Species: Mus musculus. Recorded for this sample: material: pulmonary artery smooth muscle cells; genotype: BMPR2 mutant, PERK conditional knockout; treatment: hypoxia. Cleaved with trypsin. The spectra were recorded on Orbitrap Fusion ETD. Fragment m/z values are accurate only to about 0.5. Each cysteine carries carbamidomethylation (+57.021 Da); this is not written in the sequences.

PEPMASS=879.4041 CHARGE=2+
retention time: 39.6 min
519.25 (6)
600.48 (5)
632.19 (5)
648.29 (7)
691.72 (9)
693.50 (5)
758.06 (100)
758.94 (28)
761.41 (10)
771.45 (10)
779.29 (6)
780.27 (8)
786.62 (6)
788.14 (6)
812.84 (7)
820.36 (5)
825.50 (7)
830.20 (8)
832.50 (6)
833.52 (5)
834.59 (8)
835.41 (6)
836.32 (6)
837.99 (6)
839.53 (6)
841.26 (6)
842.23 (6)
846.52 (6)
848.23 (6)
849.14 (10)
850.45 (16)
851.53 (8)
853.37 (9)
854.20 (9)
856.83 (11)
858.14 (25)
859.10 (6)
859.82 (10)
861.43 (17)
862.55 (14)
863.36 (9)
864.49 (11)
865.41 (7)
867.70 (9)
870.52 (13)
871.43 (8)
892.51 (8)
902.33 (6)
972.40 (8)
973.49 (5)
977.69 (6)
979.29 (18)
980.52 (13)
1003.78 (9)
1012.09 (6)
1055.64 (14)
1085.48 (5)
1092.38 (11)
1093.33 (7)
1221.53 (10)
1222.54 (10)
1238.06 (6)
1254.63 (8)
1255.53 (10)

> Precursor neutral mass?
1756.794 Da, which is the difference m/z − 1.00728 multiplied by 2.

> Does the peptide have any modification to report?
None to report.

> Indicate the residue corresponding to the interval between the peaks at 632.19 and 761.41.
With a residue mass of 129.04, glutamate (E) matches the gap of 129.22.

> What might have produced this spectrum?
ENPPVELSMEEQEAR [very strong, 99%]

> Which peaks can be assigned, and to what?
519.25	b5-H2O
632.19	y5
648.29	b6-H2O
758.06	y13^2+
761.41	y6
779.29	b7
870.52	p-H2O^2+
979.29	y8 or b9-H2O
1092.38	y9
1093.33	y9 M+1
1221.53	y10
1222.54	y10 M+1
1255.53	b11

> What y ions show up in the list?
y5, y6, y9, y10 and y13.